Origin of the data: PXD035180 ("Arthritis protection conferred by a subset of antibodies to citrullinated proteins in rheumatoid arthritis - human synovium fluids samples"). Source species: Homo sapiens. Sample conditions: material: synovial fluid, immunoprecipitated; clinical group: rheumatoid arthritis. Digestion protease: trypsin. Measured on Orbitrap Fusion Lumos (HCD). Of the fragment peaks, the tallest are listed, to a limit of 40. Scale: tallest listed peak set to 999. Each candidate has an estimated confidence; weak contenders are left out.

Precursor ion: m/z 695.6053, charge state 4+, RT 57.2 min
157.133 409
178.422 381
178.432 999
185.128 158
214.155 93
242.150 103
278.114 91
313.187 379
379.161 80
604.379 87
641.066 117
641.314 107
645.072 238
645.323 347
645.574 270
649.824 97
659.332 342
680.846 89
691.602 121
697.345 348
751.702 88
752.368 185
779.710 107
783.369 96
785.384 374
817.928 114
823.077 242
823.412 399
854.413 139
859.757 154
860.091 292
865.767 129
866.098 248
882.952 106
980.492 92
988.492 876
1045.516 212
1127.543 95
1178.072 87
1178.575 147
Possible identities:
1. AIQLTYNPDESSKPNM(ox)IDAATLKSR, 0.90
Modifications: oxidation on M16; Molecular formula: C118H195N33O42S; Mass error: +2.3 ppm; Bond coverage: 8 of 24; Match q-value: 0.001; From protein: Fibrinogen gamma chain (FGG, P02679); Protein's organism: Homo sapiens; Precursor neutral mass: 2778.392 Da; Order not shown by the fragments: A1-I2, P8-E10, S11-A20, T21-R25
Ion assignments:
  988.49 y18²⁺
  157.13 a2
  823.41 y22³⁺ M+1
  313.19 b3
  785.38 y21³⁺
  697.35 y19³⁺
  659.33 y18³⁺
  866.10 y23³⁺ M+1
  823.08 y22³⁺
  1045.52 y19²⁺
  185.13 b2
  865.77 y23³⁺
  817.93 y15²⁺
  242.15 internal-IQ
  1127.54 b10-H2O
  214.16 internal-IQ-CO
  278.11 internal-YN
  751.70 y20³⁺
  604.38 y5
  379.16 internal-TYN